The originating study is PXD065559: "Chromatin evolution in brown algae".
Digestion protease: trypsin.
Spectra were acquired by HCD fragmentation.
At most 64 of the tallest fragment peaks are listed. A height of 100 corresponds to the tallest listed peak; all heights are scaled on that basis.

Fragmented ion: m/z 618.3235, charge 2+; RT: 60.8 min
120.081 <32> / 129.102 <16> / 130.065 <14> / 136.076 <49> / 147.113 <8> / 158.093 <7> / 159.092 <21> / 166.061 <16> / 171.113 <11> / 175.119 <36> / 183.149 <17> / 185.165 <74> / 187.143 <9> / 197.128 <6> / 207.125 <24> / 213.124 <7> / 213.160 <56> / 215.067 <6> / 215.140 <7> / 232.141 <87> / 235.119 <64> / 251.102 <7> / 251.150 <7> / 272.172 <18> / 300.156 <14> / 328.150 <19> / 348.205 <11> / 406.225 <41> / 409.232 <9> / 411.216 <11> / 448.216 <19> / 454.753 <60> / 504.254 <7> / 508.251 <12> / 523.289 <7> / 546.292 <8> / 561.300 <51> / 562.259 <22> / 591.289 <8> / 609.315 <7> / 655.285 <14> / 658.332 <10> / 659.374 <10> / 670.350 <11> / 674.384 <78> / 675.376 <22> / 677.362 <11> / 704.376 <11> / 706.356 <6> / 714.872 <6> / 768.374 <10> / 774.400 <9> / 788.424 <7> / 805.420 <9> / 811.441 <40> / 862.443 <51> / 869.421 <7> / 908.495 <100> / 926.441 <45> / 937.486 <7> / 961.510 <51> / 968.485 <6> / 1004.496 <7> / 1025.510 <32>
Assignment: [Formyl]-EGLPHLITDGR (85%)
Modified residues: formylation on the N-terminus | Chemical formula: C53H86N16O18 | Calculated mass: 1234.6306 Da | Backbone bonds with an ion: 8 of 10 | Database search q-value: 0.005 | Protein: Photosystem I reaction center subunit III (psaF, A0A140G1F2) | Residues: 121-131 | Observed mass: 1234.632 Da | Order taken from the database: E1-G2, T8-D9
Annotated peaks: 908.495 -> y8 | 232.141 -> y2 | 674.384 -> y6 | 235.119 -> int(PH) | 454.753 -> y8^2 | 561.300 -> y5 | 406.225 -> y7^2 | 811.441 -> y7 | 175.119 -> y1 | 207.125 -> int(PH-CO) | 562.259 -> b5 | 448.216 -> y4 | 328.150 -> b3 | 300.156 -> a3 | 677.362 -> int(PHLITD) | 348.205 -> int(LPH) | 171.113 -> int(GL) | 187.143 -> int(IT-CO) | 215.140 -> int(IT) | 251.150 -> int(HL) | 788.424 -> b7 | 609.315 -> p-H2O^2 | 1004.496 -> b9 | 158.093 -> y1-NH3 | 215.067 -> b2 | 197.128 -> int(IT-H2O)